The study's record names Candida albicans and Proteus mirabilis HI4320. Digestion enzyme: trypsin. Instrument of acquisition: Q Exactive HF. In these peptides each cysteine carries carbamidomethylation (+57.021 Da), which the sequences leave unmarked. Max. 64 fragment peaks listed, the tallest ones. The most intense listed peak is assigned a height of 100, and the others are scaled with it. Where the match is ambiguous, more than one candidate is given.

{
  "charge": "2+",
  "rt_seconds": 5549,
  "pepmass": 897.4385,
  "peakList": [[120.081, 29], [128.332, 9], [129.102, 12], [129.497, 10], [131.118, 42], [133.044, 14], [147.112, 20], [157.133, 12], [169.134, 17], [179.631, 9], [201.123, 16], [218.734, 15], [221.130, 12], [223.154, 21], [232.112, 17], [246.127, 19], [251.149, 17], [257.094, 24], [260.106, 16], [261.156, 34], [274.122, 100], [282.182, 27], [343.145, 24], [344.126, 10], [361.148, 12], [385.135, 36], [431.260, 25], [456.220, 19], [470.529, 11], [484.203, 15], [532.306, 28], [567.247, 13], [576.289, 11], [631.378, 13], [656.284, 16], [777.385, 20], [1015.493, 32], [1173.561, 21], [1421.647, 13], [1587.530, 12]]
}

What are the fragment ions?
120.08 is immonium F, 129.10 is y1-H2O, 133.04 is immonium C(cam), 147.11 is y1, 201.12 is VT internal, 232.11 is CV-CO internal, 246.13 is a2, 260.11 is CV internal, 261.16 is y2, 274.12 is b2, 385.14 is PDGD internal, 431.26 is y4, 456.22 is b4-H2O, 484.20 is PDGDV internal, 532.31 is y5, 631.38 is y6, 1015.49 is y10, 1173.56 is y12

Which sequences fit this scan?
LCVTFGTPDGDVTAVNK 0.99

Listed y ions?
y1, y2, y4, y5, y6, y10 and y12.

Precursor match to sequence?
The error is -2.3 ppm relative to the theoretical m/z of 897.4406.

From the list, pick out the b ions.
b2.

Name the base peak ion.
What appears at m/z 274.122 is b2, namely the first 2 residues (LC), charge 1+.